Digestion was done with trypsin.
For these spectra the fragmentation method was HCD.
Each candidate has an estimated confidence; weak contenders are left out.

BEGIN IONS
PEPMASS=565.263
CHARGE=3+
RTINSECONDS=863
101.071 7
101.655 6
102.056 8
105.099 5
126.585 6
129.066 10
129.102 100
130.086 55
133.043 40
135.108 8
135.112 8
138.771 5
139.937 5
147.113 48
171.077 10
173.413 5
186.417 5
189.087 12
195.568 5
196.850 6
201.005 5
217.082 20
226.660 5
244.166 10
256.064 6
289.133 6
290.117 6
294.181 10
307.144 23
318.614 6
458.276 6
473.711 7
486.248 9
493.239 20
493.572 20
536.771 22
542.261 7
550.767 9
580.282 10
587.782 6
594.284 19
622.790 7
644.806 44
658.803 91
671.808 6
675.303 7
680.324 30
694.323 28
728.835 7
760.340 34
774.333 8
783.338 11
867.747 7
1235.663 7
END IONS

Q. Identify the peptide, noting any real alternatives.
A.
1) TDEQRC[+57.0215]RLQEAC[+57.0215]K | very high, 99%

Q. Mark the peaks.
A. Imm-Q (101.071); Imm-E (102.056); y(1)-H2O (129.102); y(1)-NH3 (130.086); Imm-C(cam) (133.043); y(1) (147.113); a(2) (189.087); b(2) (217.082); y(2)-H2O (289.133); y(2)-NH3 (290.117); y(2) (307.144); b(7)^2 (473.711); y(11)^3 (493.239); y(11)^3 13C (493.572); b(9)^2 (594.284); b(10)^2 (658.803); b(11)^2 (694.323); b(12)^2 (774.333)